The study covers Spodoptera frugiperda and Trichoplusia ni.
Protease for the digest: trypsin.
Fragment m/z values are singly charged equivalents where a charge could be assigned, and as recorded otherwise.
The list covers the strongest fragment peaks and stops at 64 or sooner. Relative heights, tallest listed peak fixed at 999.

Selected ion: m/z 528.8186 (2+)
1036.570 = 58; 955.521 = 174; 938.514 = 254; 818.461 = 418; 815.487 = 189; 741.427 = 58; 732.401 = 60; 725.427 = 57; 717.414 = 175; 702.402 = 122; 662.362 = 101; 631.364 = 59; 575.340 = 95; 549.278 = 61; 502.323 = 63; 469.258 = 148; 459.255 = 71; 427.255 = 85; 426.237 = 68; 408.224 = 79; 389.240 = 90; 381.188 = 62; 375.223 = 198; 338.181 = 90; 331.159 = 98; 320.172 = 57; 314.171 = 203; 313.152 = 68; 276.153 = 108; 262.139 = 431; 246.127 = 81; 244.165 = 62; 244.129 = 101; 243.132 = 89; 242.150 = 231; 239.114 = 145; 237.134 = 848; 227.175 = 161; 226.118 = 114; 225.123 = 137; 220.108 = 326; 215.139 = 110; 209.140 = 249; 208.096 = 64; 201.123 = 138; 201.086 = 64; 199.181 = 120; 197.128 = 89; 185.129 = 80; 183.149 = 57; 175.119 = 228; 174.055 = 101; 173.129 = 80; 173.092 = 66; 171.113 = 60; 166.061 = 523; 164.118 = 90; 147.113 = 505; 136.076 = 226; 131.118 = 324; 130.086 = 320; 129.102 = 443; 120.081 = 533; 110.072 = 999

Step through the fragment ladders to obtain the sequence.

The precursor is at m/z 528.8186, its charge is 2+, and its neutral mass is 1055.623 Da.

Here is the y series, read from the C-terminus and starting from water plus a proton (19.018):
y1 147.113: +128.095 = K
y2 276.153: +129.040 = E
y3 389.240: +113.087 = L/I
y4 502.323: +113.083 = L/I
y5 631.364: +129.041 = E
y6 702.402: +71.038 = A
y7 815.487: +113.085 = L/I
The last y ion falls 241.14 short of MH+, which corresponds to a gap that could be L/I + Q

These steps get as far as [241.14 Da]LAELLEK, leaving the gaps open. Any L could be I.

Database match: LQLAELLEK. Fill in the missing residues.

- LQ: calculated 241.143, observed 241.14
Total: 1055.623 Da calculated, 1055.623 Da from the precursor.

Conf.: confident, 99%
Assigned peaks: 147.113 -> y1+ +K, 276.153 -> y2+ +E, 389.240 -> y3+ +L, 502.323 -> y4+ +L, 631.364 -> y5+ +E, 702.402 -> y6+ +A, 815.487 -> y7+ +L, 242.150 -> b2+ +LQ, 129.102 -> y1-H2O+, 130.086 -> y1-NH3+, 225.123 -> b2-NH3+